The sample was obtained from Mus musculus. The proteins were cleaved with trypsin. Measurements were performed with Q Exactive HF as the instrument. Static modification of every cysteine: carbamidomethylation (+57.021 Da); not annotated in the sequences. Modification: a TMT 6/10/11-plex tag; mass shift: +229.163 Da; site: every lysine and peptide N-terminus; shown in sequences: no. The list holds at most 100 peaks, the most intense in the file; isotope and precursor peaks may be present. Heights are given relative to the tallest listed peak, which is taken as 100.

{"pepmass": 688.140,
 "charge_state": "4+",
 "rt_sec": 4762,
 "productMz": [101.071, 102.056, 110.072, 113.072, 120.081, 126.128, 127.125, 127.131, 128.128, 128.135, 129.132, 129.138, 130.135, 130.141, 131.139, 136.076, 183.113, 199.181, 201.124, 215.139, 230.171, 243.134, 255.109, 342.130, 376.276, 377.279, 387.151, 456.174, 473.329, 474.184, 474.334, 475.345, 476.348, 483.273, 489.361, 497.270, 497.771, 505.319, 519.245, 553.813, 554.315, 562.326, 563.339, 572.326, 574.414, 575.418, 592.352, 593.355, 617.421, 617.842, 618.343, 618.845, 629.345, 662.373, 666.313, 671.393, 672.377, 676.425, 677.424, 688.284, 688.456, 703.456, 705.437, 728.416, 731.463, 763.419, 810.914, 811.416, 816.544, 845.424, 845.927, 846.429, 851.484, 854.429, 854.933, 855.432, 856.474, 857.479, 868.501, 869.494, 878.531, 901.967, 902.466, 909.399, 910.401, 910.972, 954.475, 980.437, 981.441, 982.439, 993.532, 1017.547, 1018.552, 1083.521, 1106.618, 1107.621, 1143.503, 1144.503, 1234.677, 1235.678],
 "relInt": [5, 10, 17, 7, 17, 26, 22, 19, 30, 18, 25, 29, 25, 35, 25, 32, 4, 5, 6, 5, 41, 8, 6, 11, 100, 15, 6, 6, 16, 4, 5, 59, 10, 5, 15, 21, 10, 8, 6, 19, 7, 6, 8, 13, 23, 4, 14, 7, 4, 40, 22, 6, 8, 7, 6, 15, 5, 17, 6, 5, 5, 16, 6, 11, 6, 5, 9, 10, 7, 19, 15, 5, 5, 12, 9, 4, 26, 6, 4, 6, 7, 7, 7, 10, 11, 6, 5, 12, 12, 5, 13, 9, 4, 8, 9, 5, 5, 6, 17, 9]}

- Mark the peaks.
  376.276 y1 +K, 475.345 y2 +V, 574.414 y3 +V, 703.456 y4 +E, 816.544 y5 +L, 572.326 b3 +DNL, 629.345 b4 +G, 728.416 b5 +V, 856.474 b6 +Q, 993.532 b7 +H, 497.270 b7++, 1106.618 b8 +L, 553.813 b8++, 1234.677 b9 +Q, 617.842 b9++, 810.914 b13++, 854.429 b14++ +S, 910.972 b15++ +L, 845.424 b14-H2O++, 901.967 b15-H2O++, 183.113 internal SL-H2O, 201.124 internal SL, 215.139 internal LE-CO, 243.134 internal LE, 387.151 internal PSSD, 474.184 internal PSSDS, 101.071 Imm-Q, 102.056 Imm-E, 110.072 Imm-H, 230.171 tag ion, 126.128 reporter ion, 127.125 reporter ion, 127.131 reporter ion, 128.128 reporter ion, 128.135 reporter ion, 129.132 reporter ion, 129.138 reporter ion, 130.135 reporter ion, 130.141 reporter ion, 131.139 reporter ion, 377.279 y1 M+1, 476.348 y2 M+1, 497.771 b7++ M+1, 554.315 b8++ M+1, 575.418 y3 M+1, 618.343 b9++ M+1, 618.845 b9++ M+2, 811.416 b13++ M+1, 845.927 b14-H2O++ M+1, 846.429 b14-H2O++ M+2, 854.933 b14++ M+1, 855.432 b14++ M+2, 857.479 b6 M+1, 902.466 b15-H2O++ M+1, 1107.621 b8 M+1, 1235.678 b9 M+1

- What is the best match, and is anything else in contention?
  DNLGVQHLQPSSDSLLLEVVK
Match probability: 90%
Probably co-isolated: CEFQDAYVLLSEK (3+, m/z 687.37): 505.319 y2, 519.245 b2, 592.352 y3, 666.313 b3, 705.437 y4, 909.399 b5, 980.437 b6, 1143.503 b7